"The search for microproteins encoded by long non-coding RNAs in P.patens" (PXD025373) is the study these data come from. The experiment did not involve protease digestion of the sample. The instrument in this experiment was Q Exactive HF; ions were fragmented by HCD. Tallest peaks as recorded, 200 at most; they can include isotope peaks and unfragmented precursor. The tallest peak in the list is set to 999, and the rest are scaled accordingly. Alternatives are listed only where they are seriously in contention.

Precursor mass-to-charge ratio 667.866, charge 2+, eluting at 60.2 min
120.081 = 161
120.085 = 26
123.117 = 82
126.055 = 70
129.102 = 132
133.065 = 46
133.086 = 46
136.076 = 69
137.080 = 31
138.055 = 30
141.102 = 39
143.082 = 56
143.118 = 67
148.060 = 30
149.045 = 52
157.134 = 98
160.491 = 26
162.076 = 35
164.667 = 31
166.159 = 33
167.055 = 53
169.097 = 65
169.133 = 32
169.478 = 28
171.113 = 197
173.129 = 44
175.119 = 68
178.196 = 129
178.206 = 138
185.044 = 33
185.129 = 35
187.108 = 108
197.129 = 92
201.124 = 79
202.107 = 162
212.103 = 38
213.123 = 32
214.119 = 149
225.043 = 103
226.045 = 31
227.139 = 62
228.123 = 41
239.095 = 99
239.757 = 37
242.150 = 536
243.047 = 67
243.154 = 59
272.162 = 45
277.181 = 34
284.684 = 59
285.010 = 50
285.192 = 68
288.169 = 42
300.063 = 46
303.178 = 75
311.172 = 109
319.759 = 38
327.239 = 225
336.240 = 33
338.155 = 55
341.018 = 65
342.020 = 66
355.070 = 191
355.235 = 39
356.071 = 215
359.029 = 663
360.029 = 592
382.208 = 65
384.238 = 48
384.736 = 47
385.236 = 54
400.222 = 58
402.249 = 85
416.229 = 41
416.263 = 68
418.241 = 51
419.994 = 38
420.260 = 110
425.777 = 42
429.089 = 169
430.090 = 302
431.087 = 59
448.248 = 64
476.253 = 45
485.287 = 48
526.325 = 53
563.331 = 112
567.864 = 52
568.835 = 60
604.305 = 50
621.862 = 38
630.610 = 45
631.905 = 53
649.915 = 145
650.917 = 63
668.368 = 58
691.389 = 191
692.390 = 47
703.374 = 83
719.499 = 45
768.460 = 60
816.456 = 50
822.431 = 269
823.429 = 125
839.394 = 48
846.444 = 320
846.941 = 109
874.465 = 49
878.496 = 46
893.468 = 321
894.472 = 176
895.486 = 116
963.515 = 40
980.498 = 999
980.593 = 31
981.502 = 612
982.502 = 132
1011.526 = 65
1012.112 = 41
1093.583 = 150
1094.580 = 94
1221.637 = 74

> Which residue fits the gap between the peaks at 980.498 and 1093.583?
The two peaks differ by 113.085; this matches leucine or isoleucine (L/I), residue mass 113.084.

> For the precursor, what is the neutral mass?
The calculation (m/z − 1.00728) × 2 returns 1333.717 Da.

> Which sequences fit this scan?
LGAISAMQFIQR, probability 0.99

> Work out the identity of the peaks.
{"175.119": "y1", "303.178": "y2", "416.263": "y3", "563.331": "y4", "691.389": "y5", "822.431": "y6", "893.468": "y7", "980.498": "y8", "1093.583": "y9", "1221.637": "y11", "171.113": "b2", "242.150": "b3", "355.235": "b4", "143.118": "a2", "327.239": "a4", "272.162": "internal AIS", "120.081": "imm. F", "243.154": "b3 M+1", "692.390": "y5 M+1", "823.429": "y6 M+1", "894.472": "y7 M+1", "981.502": "y8 M+1", "982.502": "y8 M+2", "1094.580": "y9 M+1"}